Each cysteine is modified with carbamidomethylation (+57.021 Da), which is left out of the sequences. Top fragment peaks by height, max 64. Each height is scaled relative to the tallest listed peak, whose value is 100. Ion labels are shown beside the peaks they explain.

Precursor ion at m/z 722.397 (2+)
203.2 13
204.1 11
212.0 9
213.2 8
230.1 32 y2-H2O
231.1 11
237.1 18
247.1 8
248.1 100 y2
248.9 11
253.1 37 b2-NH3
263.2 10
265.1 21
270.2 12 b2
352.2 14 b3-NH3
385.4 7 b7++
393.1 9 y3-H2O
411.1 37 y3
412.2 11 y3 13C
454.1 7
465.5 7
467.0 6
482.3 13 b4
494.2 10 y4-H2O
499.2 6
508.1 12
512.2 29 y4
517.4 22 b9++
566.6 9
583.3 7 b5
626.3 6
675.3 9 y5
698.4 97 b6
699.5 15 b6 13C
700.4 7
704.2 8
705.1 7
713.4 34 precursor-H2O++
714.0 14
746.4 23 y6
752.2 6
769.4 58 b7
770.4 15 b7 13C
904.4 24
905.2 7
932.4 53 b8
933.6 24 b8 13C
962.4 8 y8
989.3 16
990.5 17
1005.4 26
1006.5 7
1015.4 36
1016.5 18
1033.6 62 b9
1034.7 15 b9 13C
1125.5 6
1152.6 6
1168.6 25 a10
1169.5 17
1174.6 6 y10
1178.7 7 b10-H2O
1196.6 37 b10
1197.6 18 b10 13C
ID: IRVITDAYTYTK (prob. 99%)
Modifications: none
Theoretical neutral mass: 1442.7769 Da
Intensity explained: 68%
Bonds covered: 8 of 11
From protein: Cell wall-binding protein YqgA (yqgA, P54484)
Species: Bacillus subtilis
Neutral mass: 1442.779 Da
Order taken from the database: I1-R2, V3-I4, T11-K12

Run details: The sample originates from Bacillus subtilis subsp. subtilis NCIB 3610 = ATCC 6051 = DSM 10. Recorded for this sample: strain: NCIB 3610; material: pellicle biofilm cells; time: 32 h. Digestion enzyme: trypsin. Precursors were fragmented using HCD. The fragment scans are low resolution (about ±0.5 m/z).